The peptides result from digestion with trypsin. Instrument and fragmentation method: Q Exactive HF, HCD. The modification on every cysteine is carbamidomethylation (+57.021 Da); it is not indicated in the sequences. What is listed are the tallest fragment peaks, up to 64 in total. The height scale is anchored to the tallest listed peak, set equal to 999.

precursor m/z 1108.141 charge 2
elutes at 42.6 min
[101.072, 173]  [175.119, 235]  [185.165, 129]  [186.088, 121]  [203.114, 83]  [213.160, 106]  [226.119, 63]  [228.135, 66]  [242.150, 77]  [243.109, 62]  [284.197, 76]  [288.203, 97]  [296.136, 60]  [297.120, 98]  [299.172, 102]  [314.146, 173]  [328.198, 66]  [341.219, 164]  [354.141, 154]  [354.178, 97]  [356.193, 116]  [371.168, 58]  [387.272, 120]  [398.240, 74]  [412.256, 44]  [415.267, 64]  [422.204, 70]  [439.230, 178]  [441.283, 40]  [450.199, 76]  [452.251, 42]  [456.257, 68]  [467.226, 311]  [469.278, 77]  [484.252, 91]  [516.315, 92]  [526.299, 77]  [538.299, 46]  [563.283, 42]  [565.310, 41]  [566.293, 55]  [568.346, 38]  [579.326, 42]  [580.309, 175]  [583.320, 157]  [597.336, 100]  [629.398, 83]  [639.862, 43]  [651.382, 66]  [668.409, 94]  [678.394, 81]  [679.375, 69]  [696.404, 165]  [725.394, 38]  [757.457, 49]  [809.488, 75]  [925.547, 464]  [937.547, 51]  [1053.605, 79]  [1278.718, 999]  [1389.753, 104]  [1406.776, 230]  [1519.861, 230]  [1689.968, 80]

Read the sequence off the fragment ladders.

With m/z 1108.141 and charge 2+, the precursor has a neutral mass of 2214.267 Da.

Reading from the C-terminal end, the y series starts at water plus a proton (19.018):
y1 175.119: +156.101 = R
y2 288.203: +113.084 = L/I
y3 387.272: +99.069 = V
y4 516.315: +129.043 = E
y5 629.398: +113.083 = L/I
y6 757.457: +128.059 = Q
y8 925.547: +168.090 = a gap that fits A + P (order open)
y9 1053.605: +128.058 = Q
y11 1278.718: +225.113 = a gap that fits P + Q (order open)
y12 1406.776: +128.058 = Q
y13 1519.861: +113.085 = L/I
y15 1689.968: +170.107 = a gap that fits A + V, or G + L/I (order open)
From the last y ion to the intact peptide (MH+): 525.31 = a gap that this step does not resolve

From a start of one proton (1.007), the b ions read from the N-terminal end:
b2 213.160: +212.153 = a gap that fits L/I + V (order open)
b3 341.219: +128.059 = Q
b4 398.240: +57.021 = G
b5 526.299: +128.059 = Q
b6 583.320: +57.021 = G
b7 696.404: +113.084 = L/I
b8 809.488: +113.084 = L/I
b9 937.547: +128.059 = Q

Together the steps give [212.153]QGQGLLQ[225.113]Q[168.090]QLEVLR, with each open stretch written as its mass. Read L as L or I.

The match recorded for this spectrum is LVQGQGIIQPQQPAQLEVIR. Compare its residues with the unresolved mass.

LV weighs 212.152, for the gap of 212.153.
PQ weighs 225.111, for the gap of 225.113.
PA weighs 168.090, for the gap of 168.090.
Whole peptide: calculated 2214.248 Da, measured 2214.267.

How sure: 0.99
Fragment ions: immonium Q = 101.072; y1 = 175.119; a2 = 185.165; internal-QG = 186.088; b2 = 213.160; internal-QP = 226.119; internal-VQ = 228.135; internal-IQ = 242.150; internal-GQG = 243.109; internal-GII = 284.197; y2 = 288.203; internal-QGI = 299.172; internal-QGQ = 314.146; b3 = 341.219; internal-QPQ = 354.178; internal-GQGI = 356.193; internal-QGQG = 371.168; y3 = 387.272; b4 = 398.240; internal-QGII = 412.256; y4 = 516.315; b5 = 526.299; b6-H2O = 565.310; b6-NH3 = 566.293; b6 = 583.320; y5 = 629.398; y11^2+ = 639.862; a7 = 668.409; b7-H2O = 678.394; b7-NH3 = 679.375; b7 = 696.404; y6 = 757.457; b8 = 809.488; y8 = 925.547; b9 = 937.547; y9 = 1053.605; y11 = 1278.718; y12-NH3 = 1389.753; y12 = 1406.776; y13 = 1519.861; y15 = 1689.968